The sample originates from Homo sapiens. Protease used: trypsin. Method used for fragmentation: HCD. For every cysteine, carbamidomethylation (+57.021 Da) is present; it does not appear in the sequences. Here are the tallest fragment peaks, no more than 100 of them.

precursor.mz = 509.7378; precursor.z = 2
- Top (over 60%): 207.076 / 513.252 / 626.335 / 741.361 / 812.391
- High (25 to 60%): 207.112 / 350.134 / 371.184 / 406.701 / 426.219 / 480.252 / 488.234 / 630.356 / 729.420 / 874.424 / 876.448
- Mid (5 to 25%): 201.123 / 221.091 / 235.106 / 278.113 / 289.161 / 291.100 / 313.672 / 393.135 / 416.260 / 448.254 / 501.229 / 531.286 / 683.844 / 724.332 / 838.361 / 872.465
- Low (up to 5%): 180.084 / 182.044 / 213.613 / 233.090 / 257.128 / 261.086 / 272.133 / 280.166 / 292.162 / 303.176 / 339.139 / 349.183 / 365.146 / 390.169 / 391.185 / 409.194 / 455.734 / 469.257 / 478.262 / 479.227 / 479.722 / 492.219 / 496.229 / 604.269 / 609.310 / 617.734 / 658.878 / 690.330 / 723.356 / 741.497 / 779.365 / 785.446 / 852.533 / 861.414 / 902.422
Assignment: [+43.0058]-YADLSHNR (99%)
PTMs: carbamylation on the N-terminus; Chemical formula: C42H63N15O15; Error: -1.7 ppm; Backbone bonds with an ion: 6 of 7; Protein's organism: Homo sapiens; Measured neutral mass: 1017.461 Da; Order not shown by the fragments: N7-R8
Peaks accounted for: 201.123 is int LS | 207.076 is b1+ | 257.128 is y4++ | 272.133 is y2-NH3+ | 278.113 is b2+ | 289.161 is y2+ | 313.672 is y5++ | 339.139 is int SHN | 365.146 is a3+ | 371.184 is y6++ | 393.135 is b3+ | 406.701 is y7++ | 409.194 is y3-NH3+ | 426.219 is y3+ | 496.229 is y4-NH3+ | 501.229 is parent-NH3++ | 513.252 is y4+ | 609.310 is y5-NH3+ | 626.335 is y5+ | 723.356 is y6-H2O+ | 724.332 is y6-NH3+ | 741.361 is y6+ | 812.391 is y7+